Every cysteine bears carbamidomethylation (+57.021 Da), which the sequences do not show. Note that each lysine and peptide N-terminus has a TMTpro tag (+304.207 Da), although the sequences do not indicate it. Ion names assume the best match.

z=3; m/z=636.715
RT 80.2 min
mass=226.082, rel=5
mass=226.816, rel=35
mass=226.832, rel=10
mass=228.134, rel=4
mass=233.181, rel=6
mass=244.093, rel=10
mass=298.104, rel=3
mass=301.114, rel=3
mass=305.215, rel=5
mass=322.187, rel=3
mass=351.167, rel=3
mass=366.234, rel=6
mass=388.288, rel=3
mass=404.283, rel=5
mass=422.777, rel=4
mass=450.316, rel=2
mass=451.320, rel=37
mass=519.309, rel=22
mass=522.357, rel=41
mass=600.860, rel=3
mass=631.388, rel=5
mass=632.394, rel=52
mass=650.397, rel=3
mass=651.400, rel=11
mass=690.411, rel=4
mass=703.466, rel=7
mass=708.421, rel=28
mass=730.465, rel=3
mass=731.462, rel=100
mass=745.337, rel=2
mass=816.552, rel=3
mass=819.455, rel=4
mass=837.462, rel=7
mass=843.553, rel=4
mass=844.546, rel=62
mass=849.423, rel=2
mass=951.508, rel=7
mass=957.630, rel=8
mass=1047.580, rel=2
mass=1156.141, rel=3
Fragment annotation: y1 (451.320) | y2 (522.357) | y3 (651.400) | y4 (708.421) | y5 (837.462) | y6 (951.508) | b1 (404.283) | b2 (519.309) | b3 (632.394) | b4 (731.462) | b5 (844.546) | b6 (957.630) | y4-H2O (690.411) | y5-H2O (819.455) | a4 (703.466) | a5 (816.552) | internal-NE-H2O (226.082) | internal-IN (228.134) | internal-NE (244.093) | internal-NEG (301.114) | intact tag (305.215)
Call: VDLVLINEGEAK [99%]
Modifications: only the fixed ones | Molecular formula: C73[13C]14H148N16[15N]4O26 | Bonds covered: 11 of 11 | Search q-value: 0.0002 | Protein match: Carbohydrate kinase, PfkB family (pfkB, Q6MPV6) | Species: Bdellovibrio bacteriovorus

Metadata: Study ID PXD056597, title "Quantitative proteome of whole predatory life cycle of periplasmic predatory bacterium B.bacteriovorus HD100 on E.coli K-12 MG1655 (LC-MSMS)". The sample was prepared from Bdellovibrio bacteriovorus HD100. Digest: trypsin. The instrument was Orbitrap Fusion Lumos.